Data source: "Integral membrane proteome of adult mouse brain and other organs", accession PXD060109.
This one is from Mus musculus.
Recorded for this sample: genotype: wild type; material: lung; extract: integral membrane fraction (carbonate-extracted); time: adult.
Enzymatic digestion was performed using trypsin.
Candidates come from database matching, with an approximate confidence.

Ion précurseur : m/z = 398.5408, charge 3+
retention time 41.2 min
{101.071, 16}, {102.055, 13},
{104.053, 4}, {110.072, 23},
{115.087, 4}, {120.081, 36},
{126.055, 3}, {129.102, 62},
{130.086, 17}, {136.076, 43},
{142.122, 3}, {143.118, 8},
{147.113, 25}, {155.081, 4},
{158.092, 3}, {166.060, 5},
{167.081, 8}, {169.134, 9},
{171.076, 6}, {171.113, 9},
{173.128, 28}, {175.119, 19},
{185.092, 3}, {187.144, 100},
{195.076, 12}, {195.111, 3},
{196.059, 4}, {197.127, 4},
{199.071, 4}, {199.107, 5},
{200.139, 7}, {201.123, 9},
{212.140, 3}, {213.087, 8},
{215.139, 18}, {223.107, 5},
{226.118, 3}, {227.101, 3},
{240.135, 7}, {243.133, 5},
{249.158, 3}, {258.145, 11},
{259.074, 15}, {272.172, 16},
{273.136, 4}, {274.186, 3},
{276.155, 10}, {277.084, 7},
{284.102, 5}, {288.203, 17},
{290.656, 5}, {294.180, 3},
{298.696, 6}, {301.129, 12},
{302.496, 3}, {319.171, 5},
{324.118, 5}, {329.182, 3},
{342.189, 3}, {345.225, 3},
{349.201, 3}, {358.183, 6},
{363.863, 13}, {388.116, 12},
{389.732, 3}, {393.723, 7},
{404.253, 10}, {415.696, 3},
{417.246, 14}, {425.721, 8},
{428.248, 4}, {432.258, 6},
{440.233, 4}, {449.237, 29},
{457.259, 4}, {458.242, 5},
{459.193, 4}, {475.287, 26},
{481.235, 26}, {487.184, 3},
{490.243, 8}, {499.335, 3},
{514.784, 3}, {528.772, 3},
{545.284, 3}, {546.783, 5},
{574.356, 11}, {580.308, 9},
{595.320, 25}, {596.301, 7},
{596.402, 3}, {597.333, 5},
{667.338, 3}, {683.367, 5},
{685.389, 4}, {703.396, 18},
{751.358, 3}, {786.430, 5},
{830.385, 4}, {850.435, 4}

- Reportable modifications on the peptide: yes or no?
  Modified: yes (oxidation on M4).

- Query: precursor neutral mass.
  1192.601 Da, calculated as (m/z − 1.00728) × 3.

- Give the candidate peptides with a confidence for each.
  TLEM[Oxidation]EVAKEK (99%)

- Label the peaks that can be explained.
  a2: 187.144
y1-H2O: 129.102
y4: 475.287
y8-H2O++: 481.235
y1: 147.113
b2: 215.139
y6: 703.396
y1-NH3: 130.086
immonium E: 102.055
y5: 574.356
y2-H2O: 258.145
y3: 404.253
y2: 276.155
y8++: 490.243
y7++: 425.721
y7-CH4SO++: 393.723
y9++: 546.783
y7-CH4SO: 786.430
y8-CH4SO++: 458.242
b2-H2O: 197.127
y6-H2O: 685.389
y7: 850.435
EVAK internal: 428.248
immonium M: 104.053
y9-CH4SO++: 514.784
AKE internal: 329.182

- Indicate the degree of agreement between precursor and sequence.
  Error in ppm: -0.3 (calculated m/z 398.5409).